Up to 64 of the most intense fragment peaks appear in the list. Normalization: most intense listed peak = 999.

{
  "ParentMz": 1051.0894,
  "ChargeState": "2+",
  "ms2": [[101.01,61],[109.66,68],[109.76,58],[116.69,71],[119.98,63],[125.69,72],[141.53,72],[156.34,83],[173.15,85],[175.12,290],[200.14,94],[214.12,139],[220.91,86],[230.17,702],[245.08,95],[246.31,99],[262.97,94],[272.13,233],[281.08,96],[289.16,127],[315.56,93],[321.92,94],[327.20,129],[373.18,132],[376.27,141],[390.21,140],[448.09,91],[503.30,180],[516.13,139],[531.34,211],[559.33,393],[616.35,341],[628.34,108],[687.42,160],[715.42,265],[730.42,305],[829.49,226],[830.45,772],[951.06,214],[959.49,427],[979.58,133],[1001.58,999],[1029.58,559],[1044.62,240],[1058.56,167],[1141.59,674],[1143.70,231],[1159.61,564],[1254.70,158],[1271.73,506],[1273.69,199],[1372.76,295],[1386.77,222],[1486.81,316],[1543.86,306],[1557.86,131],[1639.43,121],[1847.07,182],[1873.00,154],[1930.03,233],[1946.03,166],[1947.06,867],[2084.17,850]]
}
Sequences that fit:
* (tmt)-TK(succ)GVDEVTIVNILTNR (90%)
PTMs: a TMT 6/10/11-plex tag on the N-terminus and succinylation on K2
Calculated monoisotopic mass: 2100.1629 Da
Precursor mass error: +0.6 ppm
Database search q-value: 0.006
Precursor neutral mass: 2100.164 Da
Labelled peaks: 175.12 y1, 289.16 y2, 390.21 y3, 503.30 y4, 730.42 y6, 829.49 y7, 1271.73 y11, 1386.77 y12, 559.33 b2, 616.35 b3, 715.42 b4, 830.45 b5, 959.49 b6, 1058.56 b7, 1159.61 b8, 272.13 y2-NH3, 373.18 y3-NH3, 1141.59 b8-H2O, 628.34 b9-NH3^2, 531.34 a2, 687.42 a4, 214.12 internal VN, 245.08 internal DE, 327.20 internal IVN, 230.17 whole tag

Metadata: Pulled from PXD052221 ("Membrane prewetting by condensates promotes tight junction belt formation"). Sample origin: Canis lupus familiaris. Digestion was done with trypsin. These spectra were measured on Orbitrap Fusion Lumos.